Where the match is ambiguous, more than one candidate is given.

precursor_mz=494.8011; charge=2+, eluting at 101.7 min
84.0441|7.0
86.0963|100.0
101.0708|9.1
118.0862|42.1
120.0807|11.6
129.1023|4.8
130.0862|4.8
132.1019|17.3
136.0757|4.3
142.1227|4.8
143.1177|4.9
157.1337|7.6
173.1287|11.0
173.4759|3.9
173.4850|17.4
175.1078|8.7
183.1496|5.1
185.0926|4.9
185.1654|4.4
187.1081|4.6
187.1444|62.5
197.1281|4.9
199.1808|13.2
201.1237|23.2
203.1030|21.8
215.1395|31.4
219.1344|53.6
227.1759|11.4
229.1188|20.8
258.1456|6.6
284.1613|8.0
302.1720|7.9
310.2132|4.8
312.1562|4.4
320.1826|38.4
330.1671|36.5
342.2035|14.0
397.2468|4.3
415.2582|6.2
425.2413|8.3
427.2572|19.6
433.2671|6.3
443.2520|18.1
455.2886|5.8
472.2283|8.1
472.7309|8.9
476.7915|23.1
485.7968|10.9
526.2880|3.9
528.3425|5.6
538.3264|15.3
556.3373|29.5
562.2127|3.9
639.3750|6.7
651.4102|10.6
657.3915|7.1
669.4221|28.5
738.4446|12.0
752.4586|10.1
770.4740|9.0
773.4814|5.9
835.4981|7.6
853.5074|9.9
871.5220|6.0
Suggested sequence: TLDILITTV
Confidence: very high, 99%
PTMs: none
Chemical formula: C45H81N9O15
Precursor mass error: +2.5 ppm
Explained intensity: 73%
Bonds covered: 7 of 8
Taxon: Homo sapiens
Residues the ladder does not order: T1-L2
Explained peaks:
86.0963 → L/I immonium
118.0862 → y1
175.1078 → int(TT-CO)
185.0926 → int(TT-H2O)
187.1444 → a2
197.1281 → b2-H2O
199.1808 → int(IL-CO)
201.1237 → y2-H2O
203.1030 → int(TT)
215.1395 → b2
219.1344 → y2
227.1759 → int(IL)
229.1188 → int(LD)
302.1720 → a3
312.1562 → b3-H2O
320.1826 → y3
330.1671 → b3
342.2035 → int(LDI)
415.2582 → y4-H2O
425.2413 → b4-H2O
433.2671 → y4
443.2520 → b4
455.2886 → int(LDIL)
485.7968 → prec-H2O^2
528.3425 → y5-H2O
538.3264 → b5-H2O
556.3373 → b5
651.4102 → b6-H2O
669.4221 → b6
752.4586 → b7-H2O
770.4740 → b7
853.5074 → b8-H2O
871.5220 → b8

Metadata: Sample: Homo sapiens. The sample: run type: fraction series; strain: SK-N-MC expressing HLA-A*02:01; material: cells; health: Ewing sarcoma; treatment: interferon gamma; dose: 100 IU/mL; time: 24 h; extract: HLA class I peptides (bb7.2 immunoprecipitation); fraction: 3. Digestion protocol: none (no protease). MS instrument: Orbitrap Fusion | fragmentation: HCD.